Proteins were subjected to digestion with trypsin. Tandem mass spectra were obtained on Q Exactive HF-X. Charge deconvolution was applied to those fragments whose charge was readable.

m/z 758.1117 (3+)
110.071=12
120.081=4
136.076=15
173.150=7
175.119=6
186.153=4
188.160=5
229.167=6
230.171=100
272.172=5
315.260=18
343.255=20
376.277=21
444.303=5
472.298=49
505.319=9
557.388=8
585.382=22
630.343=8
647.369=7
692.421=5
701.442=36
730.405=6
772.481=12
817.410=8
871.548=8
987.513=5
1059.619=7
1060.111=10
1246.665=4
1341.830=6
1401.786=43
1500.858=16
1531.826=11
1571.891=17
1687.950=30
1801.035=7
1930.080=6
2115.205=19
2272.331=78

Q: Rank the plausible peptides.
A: [TMT6plex]-IEIPSC[Carbamidomethyl]K[TMT6plex]DVAPVEK[TMT6plex]
Estimated confidence: very strong

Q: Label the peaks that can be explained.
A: 376.277 -> y1, 505.319 -> y2, 701.442 -> y4, 772.481 -> y5, 871.548 -> y6, 1687.950 -> y11, 1801.035 -> y12, 1930.080 -> y13, 343.255 -> b1, 472.298 -> b2, 585.382 -> b3, 1401.786 -> b8, 1500.858 -> b9, 1571.891 -> b10, 315.260 -> a1, 444.303 -> a2, 557.388 -> a3, 2272.331 -> parent, 817.410 -> int(PSC[Carbamidomethyl]K[TMT6plex]D), 230.171 -> whole tag

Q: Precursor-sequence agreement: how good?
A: Against the calculated m/z of 758.1112, the error is +0.7 ppm.

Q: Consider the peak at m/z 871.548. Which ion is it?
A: Peak at m/z 871.548, assigned y6: the last 6 residues (VAPVEK), charge 1+.

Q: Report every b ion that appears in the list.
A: b1, b2, b3, b8, b9 and b10.